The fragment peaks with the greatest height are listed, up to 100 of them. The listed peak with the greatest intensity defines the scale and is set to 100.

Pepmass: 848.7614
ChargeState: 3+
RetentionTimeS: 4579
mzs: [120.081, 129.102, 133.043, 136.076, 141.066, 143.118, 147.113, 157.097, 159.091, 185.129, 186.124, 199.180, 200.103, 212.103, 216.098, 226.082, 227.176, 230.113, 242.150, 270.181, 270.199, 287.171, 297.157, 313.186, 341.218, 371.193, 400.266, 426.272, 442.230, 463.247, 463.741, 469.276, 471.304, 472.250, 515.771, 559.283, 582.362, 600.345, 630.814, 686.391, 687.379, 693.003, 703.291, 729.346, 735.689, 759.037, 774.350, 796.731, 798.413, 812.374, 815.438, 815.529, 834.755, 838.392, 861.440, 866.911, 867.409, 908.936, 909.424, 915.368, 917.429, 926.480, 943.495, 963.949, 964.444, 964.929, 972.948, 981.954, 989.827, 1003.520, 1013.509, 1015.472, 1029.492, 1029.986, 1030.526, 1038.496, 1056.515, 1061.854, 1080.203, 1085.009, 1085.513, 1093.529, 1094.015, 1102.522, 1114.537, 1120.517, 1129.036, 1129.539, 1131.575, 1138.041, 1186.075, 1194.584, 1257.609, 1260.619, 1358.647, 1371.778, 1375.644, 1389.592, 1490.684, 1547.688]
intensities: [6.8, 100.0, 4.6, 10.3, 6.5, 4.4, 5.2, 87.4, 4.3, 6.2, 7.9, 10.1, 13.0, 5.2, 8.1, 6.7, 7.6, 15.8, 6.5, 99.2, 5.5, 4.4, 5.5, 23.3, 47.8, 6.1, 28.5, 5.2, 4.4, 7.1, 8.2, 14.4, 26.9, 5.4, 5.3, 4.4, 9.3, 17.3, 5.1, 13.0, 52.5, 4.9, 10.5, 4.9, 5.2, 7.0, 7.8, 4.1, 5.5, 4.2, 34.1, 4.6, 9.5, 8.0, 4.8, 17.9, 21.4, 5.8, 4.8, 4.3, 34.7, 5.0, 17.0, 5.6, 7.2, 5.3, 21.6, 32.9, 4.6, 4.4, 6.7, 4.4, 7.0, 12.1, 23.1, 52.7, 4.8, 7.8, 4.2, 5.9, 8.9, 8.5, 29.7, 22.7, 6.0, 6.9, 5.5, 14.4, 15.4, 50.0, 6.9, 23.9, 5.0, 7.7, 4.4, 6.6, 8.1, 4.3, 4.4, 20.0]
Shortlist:
#1 [Carbamyl]-ILAQLETGKGDDETSQQSEAPRK - 0.90
Modifications: carbamylation on the N-terminus
Theoretical neutral mass: 2543.2463 Da
Precursor mass error: +6.3 ppm
Intensity explained: 79%
Backbone bonds with an ion: 21 of 22
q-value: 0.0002
Protein: U5 small nuclear ribonucleoprotein 200 kDa helicase (LOC113505650, A0A7E5WTU0)
Taxon: Trichoplusia ni
Ion assignments: {"y1": 147.113, "y3": 400.266, "y4": 471.304, "y5": 600.345, "y6": 687.379, "y7": 815.438, "y8": 943.495, "y8++": 472.250, "y9": 1030.526, "y9++": 515.771, "y10": 1131.575, "y11": 1260.619, "y11++": 630.814, "y12": 1375.644, "y13": 1490.684, "y14": 1547.688, "y14++": 774.350, "y15++": 838.392, "y16++": 866.911, "y17++": 917.429, "y18++": 981.954, "y19++": 1038.496, "y20++": 1102.522, "y21++": 1138.041, "y22++": 1194.584, "y22+++": 796.731, "b1": 157.097, "b2": 270.181, "b3": 341.218, "b4": 469.276, "b5": 582.362, "y7-NH3": 798.413, "y8-H2O++": 463.247, "y8-NH3++": 463.741, "y9-NH3": 1013.509, "y19-H2O++": 1029.492, "y19-NH3++": 1029.986, "y20-H2O++": 1093.529, "y20-NH3++": 1094.015, "y21-H2O++": 1129.036, "y21-NH3++": 1129.539, "y22-NH3++": 1186.075, "b18-H2O++": 963.949, "b18-NH3++": 964.444, "a1": 129.102, "internal LA": 185.129, "internal GK": 186.124, "internal AQ": 200.103, "internal SQ": 216.098, "internal QL": 242.150, "internal TGK": 287.171, "internal LAQ": 313.186, "internal QLE": 371.193, "internal LAQL": 426.272, "internal AQLE": 442.230, "y16++ isotope": 867.409}

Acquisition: The sample was taken from Trichoplusia ni. The sample: strain: High Five cells; material: purified recombinant human UBR4/KCMF1/CALM1 complex with copurified insect proteins; extract: HisTrap affinity and size-exclusion purification. Protease: trypsin. Instrument and fragmentation method: Orbitrap Exploris 480, HCD.